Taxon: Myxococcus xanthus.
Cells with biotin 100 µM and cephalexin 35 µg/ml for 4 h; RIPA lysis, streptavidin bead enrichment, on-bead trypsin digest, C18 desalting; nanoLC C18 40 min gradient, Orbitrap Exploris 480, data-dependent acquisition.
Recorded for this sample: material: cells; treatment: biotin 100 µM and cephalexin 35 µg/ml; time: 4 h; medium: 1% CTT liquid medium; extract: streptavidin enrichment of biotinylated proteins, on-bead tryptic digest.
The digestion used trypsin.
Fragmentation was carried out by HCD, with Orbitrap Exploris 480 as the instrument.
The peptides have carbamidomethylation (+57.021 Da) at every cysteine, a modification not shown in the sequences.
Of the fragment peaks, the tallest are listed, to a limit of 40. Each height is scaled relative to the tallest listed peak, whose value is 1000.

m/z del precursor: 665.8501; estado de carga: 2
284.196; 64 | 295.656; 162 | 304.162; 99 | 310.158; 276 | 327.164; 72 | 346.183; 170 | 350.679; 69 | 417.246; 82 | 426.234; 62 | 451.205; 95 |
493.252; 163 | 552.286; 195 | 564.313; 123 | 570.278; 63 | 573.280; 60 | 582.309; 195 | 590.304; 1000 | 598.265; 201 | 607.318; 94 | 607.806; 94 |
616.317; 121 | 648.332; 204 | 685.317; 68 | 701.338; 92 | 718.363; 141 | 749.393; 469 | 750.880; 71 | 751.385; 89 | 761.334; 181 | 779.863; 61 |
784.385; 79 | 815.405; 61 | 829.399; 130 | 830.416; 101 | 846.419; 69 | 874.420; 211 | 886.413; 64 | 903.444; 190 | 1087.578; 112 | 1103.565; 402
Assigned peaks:
- 304.162: y2
- 417.246: y3
- 564.313: y4
- 749.393: y6
- 1103.565: y7
- 552.286: y7++
- 616.317: y8++
- 582.309: b3
- 607.806: y8-NH3++
- 570.278: b8-NH3++
Suggested sequence: VQK[+226.0776]GQFLER
Conf.: probable, 90%
Not ruled out: none in contention
Mods: biotinylation on K3 | Formula: C59H95N17O16S | Mass error: -0.5 ppm | Observed mass: 1329.686 Da